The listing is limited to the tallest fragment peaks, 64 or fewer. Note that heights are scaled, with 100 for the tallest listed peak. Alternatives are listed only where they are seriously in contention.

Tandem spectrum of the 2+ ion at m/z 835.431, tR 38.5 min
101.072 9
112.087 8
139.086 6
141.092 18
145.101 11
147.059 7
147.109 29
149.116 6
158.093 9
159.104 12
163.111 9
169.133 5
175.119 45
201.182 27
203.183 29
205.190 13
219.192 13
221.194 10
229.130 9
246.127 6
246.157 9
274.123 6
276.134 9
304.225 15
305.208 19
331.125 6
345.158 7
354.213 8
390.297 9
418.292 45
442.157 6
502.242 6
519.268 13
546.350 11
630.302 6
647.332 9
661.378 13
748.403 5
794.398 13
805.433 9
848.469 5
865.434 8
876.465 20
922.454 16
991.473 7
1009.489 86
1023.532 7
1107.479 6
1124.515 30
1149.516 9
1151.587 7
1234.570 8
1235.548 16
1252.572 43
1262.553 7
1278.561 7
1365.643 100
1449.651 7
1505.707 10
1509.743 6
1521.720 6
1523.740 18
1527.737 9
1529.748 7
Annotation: 175.119 = y1; 246.157 = y2; 519.268 = y4; 647.332 = y5; 794.398 = y6; 865.434 = y7; 922.454 = y8; 1009.489 = y9; 1124.515 = y10; 1252.572 = y11; 418.292 = b1; 546.350 = b2; 661.378 = b3; 748.403 = b4; 805.433 = b5; 876.465 = b6; 1023.532 = b7; 1151.587 = b8; 158.093 = y1-17; 229.130 = y2-17; 502.242 = y4-17; 630.302 = y5-17; 991.473 = y9-18; 1107.479 = y10-17; 1234.570 = y11-18; 1235.548 = y11-17; 390.297 = a1; 246.127 = int. C[Propionamide]V-28; 274.123 = int. C[Propionamide]V; 276.134 = int. FQ; 331.125 = int. QDS; 345.158 = int. C[Propionamide]VA; 101.072 = immonium Q; 112.087 = immonium R-17
Possible identities: {"[iTRAQ8plex]-LQDSGAFQC[Propionamide]VAR": 0.75}
Neutral mass: 1668.847 Da

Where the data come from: Sample species: Capra hircus. Sample conditions: strain: Anhui white goat; material: ovary; itraq mix: prepubertal and pubertal ovaries. Proteins were digested with trypsin. Acquisition was done on Q Exactive HF.